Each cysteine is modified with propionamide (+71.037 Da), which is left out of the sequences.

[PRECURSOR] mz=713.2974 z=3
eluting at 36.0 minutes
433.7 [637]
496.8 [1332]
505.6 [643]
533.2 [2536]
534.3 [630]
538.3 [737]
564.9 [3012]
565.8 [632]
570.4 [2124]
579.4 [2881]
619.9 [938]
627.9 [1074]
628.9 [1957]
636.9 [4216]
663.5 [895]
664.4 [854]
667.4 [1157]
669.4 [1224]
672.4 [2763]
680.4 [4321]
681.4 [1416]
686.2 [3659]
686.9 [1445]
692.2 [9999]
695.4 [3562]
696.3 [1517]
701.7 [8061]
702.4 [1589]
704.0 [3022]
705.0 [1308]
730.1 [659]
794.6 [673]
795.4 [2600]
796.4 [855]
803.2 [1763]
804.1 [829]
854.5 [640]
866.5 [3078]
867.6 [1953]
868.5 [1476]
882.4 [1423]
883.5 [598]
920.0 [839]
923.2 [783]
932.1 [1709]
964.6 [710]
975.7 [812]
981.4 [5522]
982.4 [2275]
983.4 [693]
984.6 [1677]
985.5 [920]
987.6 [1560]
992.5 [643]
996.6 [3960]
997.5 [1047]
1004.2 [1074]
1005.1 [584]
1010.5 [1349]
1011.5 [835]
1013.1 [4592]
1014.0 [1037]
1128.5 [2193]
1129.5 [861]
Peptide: IGETHEGASQM[Oxidation]DWM[Oxidation]EQEK (prob. 0.99)
Modifications: oxidation on M11 and oxidation on M14
Explained intensity: 58%
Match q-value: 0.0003
From protein: Elongation factor G (fusA, Q18CF4)
Protein positions: 40-57
Species: Clostridioides difficile
Precursor neutral mass: 2136.870 Da
Stretches of unproven order: T4-H5, G7-A8, E15-Q16
Fragment annotation:
mz,ion
433.7,y6++
496.8,b10-H2O++
505.6,b10++
533.2,y4
534.3,y4 13C
538.3,b5
564.9,y8++
570.4,b11-H2O++
579.4,b11++
627.9,b12-H2O++
628.9,y9++
636.9,b12++
667.4,b6
672.4,y10++
680.4,y5
681.4,y5 13C
730.1,b13++
794.6,b14-H2O++
795.4,b8
796.4,b8 13C
866.5,y6
867.6,y6 13C
882.4,b9
883.5,b9 13C
920.0,y15++
932.1,b16++
981.4,y7
982.4,y7 13C
984.6,y16++
987.6,b17-H2O++
992.5,b10-H2O
996.6,b17++
1010.5,b10
1011.5,b10 13C
1013.1,y17++
1128.5,y8
1129.5,y8 13C

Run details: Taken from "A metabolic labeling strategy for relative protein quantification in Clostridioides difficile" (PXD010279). The material is from Clostridioides difficile 630. Sample conditions: strain: 630Δerm; material: cells; extract: cytosolic protein fraction; medium: brain heart infusion (BHI) complex medium; time: late exponential phase; internal standard: 15N-labelled cells grown on 15N-CDCM. Peptides were generated by digestion with trypsin. The instrument was LTQ Orbitrap Velos, and the fragmentation method was CID. Fragment masses are of low resolution, good to about 0.5 m/z.